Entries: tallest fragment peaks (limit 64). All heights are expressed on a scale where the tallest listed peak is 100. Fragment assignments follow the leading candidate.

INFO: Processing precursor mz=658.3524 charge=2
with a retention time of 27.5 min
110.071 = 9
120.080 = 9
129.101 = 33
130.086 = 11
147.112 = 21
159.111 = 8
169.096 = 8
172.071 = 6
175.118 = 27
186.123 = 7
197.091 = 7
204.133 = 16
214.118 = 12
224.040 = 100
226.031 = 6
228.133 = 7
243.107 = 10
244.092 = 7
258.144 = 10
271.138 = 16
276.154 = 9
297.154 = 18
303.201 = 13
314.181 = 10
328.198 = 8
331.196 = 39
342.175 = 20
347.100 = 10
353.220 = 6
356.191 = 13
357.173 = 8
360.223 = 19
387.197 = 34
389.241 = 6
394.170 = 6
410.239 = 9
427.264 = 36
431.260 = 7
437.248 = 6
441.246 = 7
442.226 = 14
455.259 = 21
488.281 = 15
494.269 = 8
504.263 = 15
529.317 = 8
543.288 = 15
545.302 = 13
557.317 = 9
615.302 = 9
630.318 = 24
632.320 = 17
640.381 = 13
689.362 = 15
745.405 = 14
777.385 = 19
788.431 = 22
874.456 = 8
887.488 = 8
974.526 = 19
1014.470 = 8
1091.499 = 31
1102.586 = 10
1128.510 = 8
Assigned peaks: 129.10 -> y1-H2O, 130.09 -> y1-NH3, 147.11 -> y1, 186.12 -> a2, 197.09 -> b2-NH3, 214.12 -> b2, 243.11 -> int(NGA), 258.14 -> int(ASV), 271.14 -> b3, 314.18 -> a4, 331.20 -> y3, 342.18 -> b4, 441.25 -> y4-H2O, 442.23 -> y4-NH3, 543.29 -> y11-NH3^2+, 689.36 -> y6, 788.43 -> y7, 887.49 -> y8, 974.53 -> y9, 1102.59 -> y11
Leading candidate: VNGASVVMVQPSK
Estimated confidence: 99%
Modifications: none; Mass error: -4.8 ppm; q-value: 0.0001; Observed mass: 1314.690 Da; Residues the ladder does not order: V1-N2, M8-Q10, P11-S12

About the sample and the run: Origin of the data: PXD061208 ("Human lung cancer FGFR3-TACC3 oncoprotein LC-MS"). This sample is of Homo sapiens origin. Sample conditions: strain: A549; material: cell lysate immunoprecipitate; extract: anti-FLAG immunoprecipitation. Digestion: trypsin. MS instrument: Orbitrap Exploris 480 | fragmentation: HCD.